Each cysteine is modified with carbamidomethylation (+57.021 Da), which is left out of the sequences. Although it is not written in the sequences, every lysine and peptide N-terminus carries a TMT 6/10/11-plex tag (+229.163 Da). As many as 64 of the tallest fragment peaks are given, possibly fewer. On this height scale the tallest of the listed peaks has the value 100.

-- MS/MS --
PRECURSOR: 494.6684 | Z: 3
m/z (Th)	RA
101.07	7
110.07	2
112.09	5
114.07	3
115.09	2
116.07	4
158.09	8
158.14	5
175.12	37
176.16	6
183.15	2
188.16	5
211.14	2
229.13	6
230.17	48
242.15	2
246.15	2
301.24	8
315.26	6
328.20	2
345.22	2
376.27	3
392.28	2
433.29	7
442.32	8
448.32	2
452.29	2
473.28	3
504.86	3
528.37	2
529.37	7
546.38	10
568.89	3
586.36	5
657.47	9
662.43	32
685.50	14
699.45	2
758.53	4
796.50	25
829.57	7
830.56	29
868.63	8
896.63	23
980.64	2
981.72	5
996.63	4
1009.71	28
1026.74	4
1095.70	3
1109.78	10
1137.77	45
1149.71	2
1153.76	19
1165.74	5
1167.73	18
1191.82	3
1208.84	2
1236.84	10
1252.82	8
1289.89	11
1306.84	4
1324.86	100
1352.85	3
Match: VKPLLQVAR
Reliability: confident
Not ruled out: none in contention
Cleavages seen: 8 of 8
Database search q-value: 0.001
Source protein: Myosin motor domain-containing protein (NEMVEDRAFT_v1g60683, A7RUF8)
Position in protein: 118-126
Protein's organism: Nematostella vectensis
Order not shown by the fragments: none
Peak annotations: cleaved tag at 230.17 | b6 at 1137.77 | y1 at 175.12 | b5 at 1009.71 | y7 at 796.50 | b4 at 896.63 | y8 at 1153.76 | a6 at 1109.78 | b7 at 1236.84 | a4 at 868.63 | y1-17 at 158.09 | a1 at 301.24 | immonium Q at 101.07 | y2-17 at 229.13 | y5 at 586.36 | immonium R-17 at 112.09 | a5 at 981.72 | y4 at 473.28 | y2 at 246.15 | internal PLLQ at 452.29 | y6 at 699.45 | y3 at 345.22 | y3-17 at 328.20 | b3^2 at 392.28 | a7 at 1208.84

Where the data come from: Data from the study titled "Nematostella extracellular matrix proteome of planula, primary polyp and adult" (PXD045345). Sample source (organism): Nematostella vectensis. Digestion protease: trypsin. Acquisition instrument: Q Exactive.